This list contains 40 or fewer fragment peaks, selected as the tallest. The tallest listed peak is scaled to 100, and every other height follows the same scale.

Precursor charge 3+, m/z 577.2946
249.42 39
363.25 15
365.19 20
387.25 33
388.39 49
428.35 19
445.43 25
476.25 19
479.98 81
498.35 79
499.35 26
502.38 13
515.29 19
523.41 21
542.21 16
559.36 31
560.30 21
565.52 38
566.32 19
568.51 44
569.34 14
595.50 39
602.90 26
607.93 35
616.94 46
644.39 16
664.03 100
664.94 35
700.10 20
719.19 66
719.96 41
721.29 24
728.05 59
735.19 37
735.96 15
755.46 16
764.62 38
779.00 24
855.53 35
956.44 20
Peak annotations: 498.35 y(4), 542.21 y(10) 2+, 700.10 y(13) 2+, 764.62 y(14) 2+, 616.94 b(12) 2+, 755.46 y(14)-H2O 2+, 607.93 b(12)-H2O 2+, 499.35 y(4) M+1
Match: SDEADEEKGTGIPLLR - 0.90
Elemental formula: C72H120N20O29
Monoisotopic mass: 1728.8530 Da
Mass error: +5.2 ppm
Explained intensity: 21%
Bond coverage: 4 of 15
Order taken from the database: S1-D2, A4-E6, E7-I12, P13-R16

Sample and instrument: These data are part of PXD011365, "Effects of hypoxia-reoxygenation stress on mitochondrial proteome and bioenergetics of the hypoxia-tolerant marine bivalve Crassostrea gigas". Taxonomy: Magallana gigas. Protease used: trypsin. Fragmentation was carried out by CID. Fragments were measured at unit resolution, so match them within 0.5 m/z.